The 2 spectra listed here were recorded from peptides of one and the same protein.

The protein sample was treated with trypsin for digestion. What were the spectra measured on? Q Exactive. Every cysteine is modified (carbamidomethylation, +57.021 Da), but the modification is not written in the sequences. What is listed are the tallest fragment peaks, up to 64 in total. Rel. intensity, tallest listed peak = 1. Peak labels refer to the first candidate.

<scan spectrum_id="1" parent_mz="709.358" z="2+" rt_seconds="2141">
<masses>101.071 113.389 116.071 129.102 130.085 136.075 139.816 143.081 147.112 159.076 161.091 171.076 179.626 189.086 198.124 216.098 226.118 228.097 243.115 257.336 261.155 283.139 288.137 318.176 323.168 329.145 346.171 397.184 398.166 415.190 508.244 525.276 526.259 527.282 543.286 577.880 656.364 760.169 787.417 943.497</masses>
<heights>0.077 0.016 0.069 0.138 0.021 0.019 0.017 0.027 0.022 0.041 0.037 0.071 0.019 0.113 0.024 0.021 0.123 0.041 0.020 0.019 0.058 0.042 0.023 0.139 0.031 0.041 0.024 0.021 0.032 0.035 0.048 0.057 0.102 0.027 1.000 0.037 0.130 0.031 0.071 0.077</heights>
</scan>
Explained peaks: [(147.112, "y1"), (261.155, "y2"), (318.176, "y3"), (543.286, "y5"), (656.364, "y6"), (787.417, "y7"), (943.497, "y9"), (189.086, "b2"), (129.102, "y1-H2O"), (130.085, "y1-NH3"), (526.259, "y5-NH3"), (171.076, "b2-H2O"), (228.097, "b3-H2O"), (329.145, "b4-H2O"), (161.091, "a2"), (159.076, "internal TG"), (198.124, "internal PQ-CO"), (226.118, "internal PQ"), (283.139, "internal PQG"), (288.137, "internal GVM"), (397.184, "internal PQGN"), (101.071, "immonium Q")]
Best match: STGTQGVMIPQGNK (confidence 0.99)

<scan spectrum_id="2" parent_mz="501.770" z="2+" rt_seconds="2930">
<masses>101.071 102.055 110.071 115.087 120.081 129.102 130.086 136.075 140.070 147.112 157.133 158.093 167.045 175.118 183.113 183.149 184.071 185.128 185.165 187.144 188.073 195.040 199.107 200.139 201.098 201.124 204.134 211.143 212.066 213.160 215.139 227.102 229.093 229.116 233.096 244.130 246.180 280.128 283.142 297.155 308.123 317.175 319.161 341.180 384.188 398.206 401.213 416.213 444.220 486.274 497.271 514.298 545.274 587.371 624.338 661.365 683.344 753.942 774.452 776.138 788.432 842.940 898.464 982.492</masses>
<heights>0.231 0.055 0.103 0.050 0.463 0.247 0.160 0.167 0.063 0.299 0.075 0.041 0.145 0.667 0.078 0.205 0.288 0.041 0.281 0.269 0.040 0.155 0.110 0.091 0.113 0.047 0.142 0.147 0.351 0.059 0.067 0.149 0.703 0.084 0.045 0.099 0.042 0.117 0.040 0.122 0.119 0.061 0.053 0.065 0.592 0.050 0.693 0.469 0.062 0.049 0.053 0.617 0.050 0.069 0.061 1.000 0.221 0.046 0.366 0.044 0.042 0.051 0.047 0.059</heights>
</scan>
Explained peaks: [(175.118, "y1"), (401.213, "y3"), (514.298, "y4"), (661.365, "y5"), (774.452, "y6"), (229.093, "b2"), (158.093, "y1-NH3"), (384.188, "y3-NH3"), (497.271, "y4-NH3"), (212.066, "b2-NH3"), (201.098, "a2"), (183.149, "internal LP-CO"), (199.107, "internal PE-CO"), (211.143, "internal LP"), (227.102, "internal PE"), (102.055, "immonium E"), (120.081, "immonium F")]
Best match: NNLFLPER (confidence 0.99)

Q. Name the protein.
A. endopeptidase La (HMPREF9195_02006, A0AA87NL21, Treponema medium).

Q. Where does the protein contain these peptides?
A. STGTQGVMIPQGNK (731-744), NNLFLPER (745-752).

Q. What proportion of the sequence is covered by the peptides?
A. Coverage by residue: 22 of 805 (3%).